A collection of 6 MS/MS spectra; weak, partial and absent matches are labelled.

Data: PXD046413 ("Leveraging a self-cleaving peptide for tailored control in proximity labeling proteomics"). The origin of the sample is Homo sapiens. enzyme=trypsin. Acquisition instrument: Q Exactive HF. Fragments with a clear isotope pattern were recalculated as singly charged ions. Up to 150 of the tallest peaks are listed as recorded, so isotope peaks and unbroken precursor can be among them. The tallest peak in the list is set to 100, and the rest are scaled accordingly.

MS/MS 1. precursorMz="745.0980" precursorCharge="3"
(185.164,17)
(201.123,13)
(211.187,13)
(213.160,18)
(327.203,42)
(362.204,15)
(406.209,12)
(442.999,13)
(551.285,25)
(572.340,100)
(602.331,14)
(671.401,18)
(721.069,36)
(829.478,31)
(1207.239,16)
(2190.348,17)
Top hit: VLNLPPENLITSISAVPISQK
Probability correct: 90%
PTMs: none
Explained intensity: 65%
Observed mass: 2232.272 Da
Fragment ions: 572.340 (y5); 327.203 (b3); 829.478 (y8); 551.285 (internal-PPENL); 213.160 (b2); 185.164 (a2); 362.204 (y3); 201.123 (internal-SI)

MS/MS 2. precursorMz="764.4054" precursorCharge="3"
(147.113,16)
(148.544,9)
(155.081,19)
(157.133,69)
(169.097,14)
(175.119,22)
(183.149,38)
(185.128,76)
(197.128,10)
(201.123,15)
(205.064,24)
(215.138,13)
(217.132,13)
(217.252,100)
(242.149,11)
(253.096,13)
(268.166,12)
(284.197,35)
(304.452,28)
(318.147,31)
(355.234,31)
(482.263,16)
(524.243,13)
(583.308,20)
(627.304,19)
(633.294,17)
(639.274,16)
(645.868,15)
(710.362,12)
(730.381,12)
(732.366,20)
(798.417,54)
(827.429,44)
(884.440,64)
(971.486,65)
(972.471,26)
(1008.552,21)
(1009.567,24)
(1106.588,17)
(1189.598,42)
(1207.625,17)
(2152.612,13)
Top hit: ALVAIGTHDLDTLSGPFTYTAK
Probability correct: 99%
PTMs: none
Explained intensity: 48%
Observed mass: 2290.194 Da
Fragment ions: 185.128 (b2); 157.133 (a2); 971.486 (y9); 884.440 (y8); 827.429 (y7); 284.197 (b3); 355.234 (b4); 583.308 (y5); 155.081 (internal-GP); 1207.625 (b12); 1106.588 (b11); 482.263 (y4); 147.113 (y1); 201.123 (y2-17); 215.138 (internal-TL); 730.381 (y6); 242.149 (internal-AIG); 197.128 (internal-TL-18)

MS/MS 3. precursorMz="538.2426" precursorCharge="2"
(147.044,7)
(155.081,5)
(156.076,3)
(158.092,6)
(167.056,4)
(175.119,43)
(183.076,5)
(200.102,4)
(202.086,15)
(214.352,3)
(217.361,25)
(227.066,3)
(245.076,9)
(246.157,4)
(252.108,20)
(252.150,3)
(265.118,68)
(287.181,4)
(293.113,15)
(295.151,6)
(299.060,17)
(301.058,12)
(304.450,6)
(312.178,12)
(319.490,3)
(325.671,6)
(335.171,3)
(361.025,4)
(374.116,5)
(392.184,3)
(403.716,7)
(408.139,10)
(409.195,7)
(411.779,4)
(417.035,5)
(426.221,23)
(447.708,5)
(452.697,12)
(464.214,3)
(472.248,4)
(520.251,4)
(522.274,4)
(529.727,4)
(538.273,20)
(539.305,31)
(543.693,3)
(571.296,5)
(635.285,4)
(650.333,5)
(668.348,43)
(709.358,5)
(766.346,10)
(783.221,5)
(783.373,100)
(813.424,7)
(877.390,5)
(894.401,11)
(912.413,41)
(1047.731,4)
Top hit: YEDEINHR
Probability correct: 99%
PTMs: none
Explained intensity: 63%
Observed mass: 1074.471 Da
Fragment ions: 783.373 (y6); 265.118 (a2); 668.348 (y5); 175.119 (y1); 912.413 (y7); 426.221 (y3); 252.108 (internal-NH); 293.113 (b2); 312.178 (y2); 894.401 (y7-18); 408.139 (b3); 766.346 (y6-17); 245.076 (internal-ED); 409.195 (y3-17); 295.151 (y2-17); 325.671 (y5-18^2+); 158.092 (y1-17); 447.708 (y7-18^2+); 650.333 (y5-18); 529.727 (parent-17^2+); 522.274 (y4-17); 227.066 (internal-ED-18)

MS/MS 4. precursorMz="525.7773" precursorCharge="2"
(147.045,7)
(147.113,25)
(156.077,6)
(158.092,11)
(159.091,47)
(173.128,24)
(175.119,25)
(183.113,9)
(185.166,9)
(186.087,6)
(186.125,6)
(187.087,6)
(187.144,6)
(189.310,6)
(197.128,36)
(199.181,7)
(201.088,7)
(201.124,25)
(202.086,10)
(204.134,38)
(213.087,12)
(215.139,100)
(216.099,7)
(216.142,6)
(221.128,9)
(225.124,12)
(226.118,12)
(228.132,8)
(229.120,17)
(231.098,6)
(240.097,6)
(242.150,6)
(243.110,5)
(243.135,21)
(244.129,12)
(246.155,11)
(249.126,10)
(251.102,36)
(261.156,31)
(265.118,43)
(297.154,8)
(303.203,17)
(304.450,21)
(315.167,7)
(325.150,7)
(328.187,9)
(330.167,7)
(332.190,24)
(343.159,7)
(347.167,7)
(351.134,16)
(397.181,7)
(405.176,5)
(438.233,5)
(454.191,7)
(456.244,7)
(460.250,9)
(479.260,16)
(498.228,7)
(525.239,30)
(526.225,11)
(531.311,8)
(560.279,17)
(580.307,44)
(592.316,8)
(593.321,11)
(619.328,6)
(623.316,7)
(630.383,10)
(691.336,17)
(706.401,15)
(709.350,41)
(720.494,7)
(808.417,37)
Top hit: EIVETFANK
Probability correct: 99%
PTMs: none
Explained intensity: 35%
Observed mass: 1049.540 Da
Fragment ions: 215.139 (a2); 580.307 (y5); 709.350 (y6); 808.417 (y7); 261.156 (y2); 147.113 (y1); 332.190 (y3); 243.135 (b2); 691.336 (y6-18); 479.260 (y4); 225.124 (b2-18); 244.129 (y2-17); 330.167 (internal-VET); 315.167 (y3-17); 216.142 (a2 isotope)

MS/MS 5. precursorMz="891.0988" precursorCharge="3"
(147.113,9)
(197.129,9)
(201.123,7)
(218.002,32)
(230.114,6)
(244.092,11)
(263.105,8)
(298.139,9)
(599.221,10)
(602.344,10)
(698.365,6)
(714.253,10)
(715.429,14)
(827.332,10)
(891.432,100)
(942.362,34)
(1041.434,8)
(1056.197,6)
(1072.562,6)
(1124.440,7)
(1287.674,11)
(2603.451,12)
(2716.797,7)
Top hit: (pyro)-QEDKDDLDVTELTNEDLLDQLVK
Probability correct: 90%
PTMs: cyclisation to pyroglutamate on the N-terminus
Explained intensity: 41%
Observed mass: 2670.275 Da
Fragment ions: 942.362 (b8); 715.429 (y6); 244.092 (internal-NE); 1287.674 (y11); 714.253 (b6); 827.332 (b7); 599.221 (b5); 602.344 (y5); 147.113 (y1); 1041.434 (b9); 201.123 (internal-VT); 1072.562 (y9)

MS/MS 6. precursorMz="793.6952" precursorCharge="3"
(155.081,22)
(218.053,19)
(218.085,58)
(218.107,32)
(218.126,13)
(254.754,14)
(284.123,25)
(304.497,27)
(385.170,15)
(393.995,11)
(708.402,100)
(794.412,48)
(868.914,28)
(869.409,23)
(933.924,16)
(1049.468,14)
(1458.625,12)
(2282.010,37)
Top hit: PGETEEPRPPEQQDQEGGEAAK
Probability correct: 60%
Runners-up: none of these, probability 40%
Observed mass: 2378.064 Da
Fragment ions: 2282.010 (y21); 868.914 (y16^2+); 284.123 (b3); 869.409 (y16^2+ isotope); 155.081 (b2); 385.170 (b4)